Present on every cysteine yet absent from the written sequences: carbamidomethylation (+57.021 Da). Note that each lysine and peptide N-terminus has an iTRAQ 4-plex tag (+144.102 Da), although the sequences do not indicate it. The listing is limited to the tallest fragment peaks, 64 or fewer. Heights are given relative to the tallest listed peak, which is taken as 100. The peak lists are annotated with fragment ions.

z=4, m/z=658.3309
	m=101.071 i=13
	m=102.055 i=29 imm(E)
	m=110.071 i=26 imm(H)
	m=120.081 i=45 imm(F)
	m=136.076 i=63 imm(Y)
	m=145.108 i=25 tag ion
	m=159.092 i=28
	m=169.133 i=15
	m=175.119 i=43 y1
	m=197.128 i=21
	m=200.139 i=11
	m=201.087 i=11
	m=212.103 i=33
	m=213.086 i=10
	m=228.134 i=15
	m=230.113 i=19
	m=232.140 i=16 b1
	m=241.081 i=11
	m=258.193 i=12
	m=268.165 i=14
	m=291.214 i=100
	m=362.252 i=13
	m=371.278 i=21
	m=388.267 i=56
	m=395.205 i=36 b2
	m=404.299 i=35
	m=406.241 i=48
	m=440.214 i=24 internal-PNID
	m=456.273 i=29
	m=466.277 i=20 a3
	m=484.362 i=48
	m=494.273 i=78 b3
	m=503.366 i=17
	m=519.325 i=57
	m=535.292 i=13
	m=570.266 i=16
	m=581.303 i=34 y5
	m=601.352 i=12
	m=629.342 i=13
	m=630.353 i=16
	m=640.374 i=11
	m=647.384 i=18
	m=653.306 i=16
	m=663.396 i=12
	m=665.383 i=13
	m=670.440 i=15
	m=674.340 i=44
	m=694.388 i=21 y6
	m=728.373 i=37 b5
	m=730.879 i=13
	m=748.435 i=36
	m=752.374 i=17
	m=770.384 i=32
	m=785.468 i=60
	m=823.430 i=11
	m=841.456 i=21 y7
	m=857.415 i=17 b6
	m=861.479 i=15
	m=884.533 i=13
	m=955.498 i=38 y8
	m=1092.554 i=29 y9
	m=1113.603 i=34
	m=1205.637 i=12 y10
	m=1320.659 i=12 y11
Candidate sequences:
#1 SYVYAEEPNIDIHNFLGTFTR (0.99)
Calculated mass: 2629.2935 Da; Error: +0.4 ppm; Share of listed intensity explained: 37%; Bond coverage: 13 of 20; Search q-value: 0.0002; Protein: Probable phospholipid-transporting ATPase IIA (Atp9a, O70228)

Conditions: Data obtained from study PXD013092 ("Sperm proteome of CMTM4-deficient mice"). Sample organism: Mus musculus. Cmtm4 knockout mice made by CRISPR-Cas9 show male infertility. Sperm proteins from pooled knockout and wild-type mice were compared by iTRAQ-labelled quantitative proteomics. Sample details: material: sperm; itraq mix: Cmtm4 knockout and wild type. Peptides were generated by digestion with trypsin. The mass spectrometer was Q Exactive.